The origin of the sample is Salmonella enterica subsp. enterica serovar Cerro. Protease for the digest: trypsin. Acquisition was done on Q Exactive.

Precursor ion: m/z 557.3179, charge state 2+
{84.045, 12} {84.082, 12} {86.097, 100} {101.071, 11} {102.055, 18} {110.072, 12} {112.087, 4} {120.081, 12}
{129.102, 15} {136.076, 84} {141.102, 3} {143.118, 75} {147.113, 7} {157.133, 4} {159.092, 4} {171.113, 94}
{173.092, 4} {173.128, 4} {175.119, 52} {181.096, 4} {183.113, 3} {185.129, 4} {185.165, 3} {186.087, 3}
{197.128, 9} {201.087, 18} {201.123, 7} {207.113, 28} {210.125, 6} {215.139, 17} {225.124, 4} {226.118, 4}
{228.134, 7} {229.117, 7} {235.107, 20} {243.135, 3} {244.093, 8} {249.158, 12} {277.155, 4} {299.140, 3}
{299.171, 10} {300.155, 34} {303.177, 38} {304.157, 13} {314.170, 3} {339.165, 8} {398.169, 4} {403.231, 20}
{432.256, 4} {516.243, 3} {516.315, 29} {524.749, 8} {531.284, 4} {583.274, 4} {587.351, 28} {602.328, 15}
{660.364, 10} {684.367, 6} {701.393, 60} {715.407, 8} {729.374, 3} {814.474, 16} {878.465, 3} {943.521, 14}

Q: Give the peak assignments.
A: 86.10 = imm. L/I; 171.11 = b2; 143.12 = a2; 701.39 = y6; 175.12 = y1; 300.16 = b3; 516.32 = y4; 587.35 = y5; 403.23 = y3; 102.06 = imm. E; 201.09 = internal-AE; 215.14 = internal-EL-CO; 814.47 = y7; 943.52 = y8; 84.05 = imm. E-H2O; 299.17 = internal-LNA; 229.12 = internal-VE; 201.12 = internal-VE-CO; 228.13 = internal-LN; 684.37 = y6-NH3; 173.09 = internal-AE-CO; 225.12 = internal-EL-H2O; 112.09 = imm. R-NH3; 185.13 = internal-AL; 157.13 = internal-AL-CO; 186.09 = internal-NA; 314.17 = internal-AEL; 243.14 = internal-EL

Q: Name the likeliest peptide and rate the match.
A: VAELNALVER (very high, 99%)

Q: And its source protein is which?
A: Aldehyde-alcohol dehydrogenase (adhE, A0A2T9QFM1), residues 6 to 15 (not unique: other genes encoding it, 1).

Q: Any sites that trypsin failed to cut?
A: No site was missed.